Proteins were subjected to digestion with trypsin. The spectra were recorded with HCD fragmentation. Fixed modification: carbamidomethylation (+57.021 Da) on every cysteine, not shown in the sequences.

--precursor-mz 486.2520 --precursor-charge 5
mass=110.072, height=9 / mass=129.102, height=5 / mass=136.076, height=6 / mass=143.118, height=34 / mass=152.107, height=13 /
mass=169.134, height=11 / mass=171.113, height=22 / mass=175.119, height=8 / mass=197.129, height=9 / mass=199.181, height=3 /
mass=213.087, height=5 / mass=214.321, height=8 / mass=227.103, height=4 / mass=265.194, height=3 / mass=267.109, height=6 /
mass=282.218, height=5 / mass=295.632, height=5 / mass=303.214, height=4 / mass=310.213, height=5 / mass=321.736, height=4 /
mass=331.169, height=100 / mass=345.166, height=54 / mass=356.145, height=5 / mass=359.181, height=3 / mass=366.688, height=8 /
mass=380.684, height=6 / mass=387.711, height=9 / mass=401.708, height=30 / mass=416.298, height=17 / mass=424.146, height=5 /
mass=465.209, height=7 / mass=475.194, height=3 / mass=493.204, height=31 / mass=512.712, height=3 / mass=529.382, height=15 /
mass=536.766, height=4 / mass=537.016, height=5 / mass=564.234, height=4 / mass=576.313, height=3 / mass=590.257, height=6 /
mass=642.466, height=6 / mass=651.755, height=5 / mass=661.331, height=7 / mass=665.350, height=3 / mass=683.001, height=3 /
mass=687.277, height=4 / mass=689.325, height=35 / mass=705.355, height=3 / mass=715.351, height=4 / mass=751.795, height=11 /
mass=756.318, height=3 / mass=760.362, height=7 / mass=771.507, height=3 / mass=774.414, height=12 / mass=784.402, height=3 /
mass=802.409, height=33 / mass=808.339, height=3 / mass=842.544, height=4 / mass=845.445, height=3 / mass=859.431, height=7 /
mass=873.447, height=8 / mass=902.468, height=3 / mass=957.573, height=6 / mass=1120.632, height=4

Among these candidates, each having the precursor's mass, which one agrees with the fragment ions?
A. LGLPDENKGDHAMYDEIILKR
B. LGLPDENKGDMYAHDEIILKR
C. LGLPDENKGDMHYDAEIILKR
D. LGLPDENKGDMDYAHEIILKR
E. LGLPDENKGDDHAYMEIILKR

Answer: C
b and y ions matched to peaks: 11 for A, 11 for B, 14 for C, 11 for D and 11 for E.

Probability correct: 0.99
Peak assignments: 143.12 a2; 171.11 b2; 416.30 y3; 529.38 y4; 110.07 Imm-H; 175.12 y1; 957.57 y8; 136.08 Imm-Y; 642.47 y5; 303.21 y2; 321.74 y5++; 1120.63 y9; 842.54 y7; 715.35 y18+++; 265.19 y4++; 683.00 y17+++; 771.51 y6